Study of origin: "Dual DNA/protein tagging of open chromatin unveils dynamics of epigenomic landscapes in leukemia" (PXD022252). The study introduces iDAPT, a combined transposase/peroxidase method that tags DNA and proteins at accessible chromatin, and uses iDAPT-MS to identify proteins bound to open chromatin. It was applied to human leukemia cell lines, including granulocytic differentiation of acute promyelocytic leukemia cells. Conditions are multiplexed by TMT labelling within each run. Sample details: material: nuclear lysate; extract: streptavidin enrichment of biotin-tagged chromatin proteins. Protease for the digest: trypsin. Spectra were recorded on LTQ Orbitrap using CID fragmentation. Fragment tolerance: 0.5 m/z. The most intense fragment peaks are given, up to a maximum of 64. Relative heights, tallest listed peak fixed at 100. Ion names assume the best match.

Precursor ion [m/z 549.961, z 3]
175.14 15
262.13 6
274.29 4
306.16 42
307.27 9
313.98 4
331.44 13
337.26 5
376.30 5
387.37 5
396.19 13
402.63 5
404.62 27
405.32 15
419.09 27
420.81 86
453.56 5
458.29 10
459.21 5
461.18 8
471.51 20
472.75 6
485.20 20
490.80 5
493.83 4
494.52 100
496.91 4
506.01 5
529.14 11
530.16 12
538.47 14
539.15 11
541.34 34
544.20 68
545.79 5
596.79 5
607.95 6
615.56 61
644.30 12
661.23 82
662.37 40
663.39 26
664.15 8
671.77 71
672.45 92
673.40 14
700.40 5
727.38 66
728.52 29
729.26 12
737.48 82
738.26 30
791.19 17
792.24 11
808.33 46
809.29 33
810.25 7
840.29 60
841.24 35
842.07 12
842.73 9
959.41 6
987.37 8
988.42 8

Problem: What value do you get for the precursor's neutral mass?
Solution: From (m/z − 1.00728) × 3 we get 1646.861 Da.

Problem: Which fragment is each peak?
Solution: y1+ 175.14; y2+ 306.16; y3+ 419.09; y4++ 274.29; y5+ 661.23; y5++ 331.44; y6+ 808.33; y6++ 404.62; y7++ 461.18; b2+ 458.29; b5+ 727.38; b6+ 840.29; b6++ 420.81; b7+ 987.37; b7++ 494.52; b9++ 615.56; b10++ 671.77; b11++ 737.48; y4-H2O+ 529.14; y4-NH3+ 530.16; y5-NH3+ 644.30; b7-H2O++ 485.20; precursor-H2O+++ 544.20; y5+ isotope 662.37; b5+ isotope 728.52; b6+ isotope 841.24

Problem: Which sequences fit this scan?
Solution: [TMT6plex]-DLPGDLFNQLMR
Match probability: 99%
Close rivals: none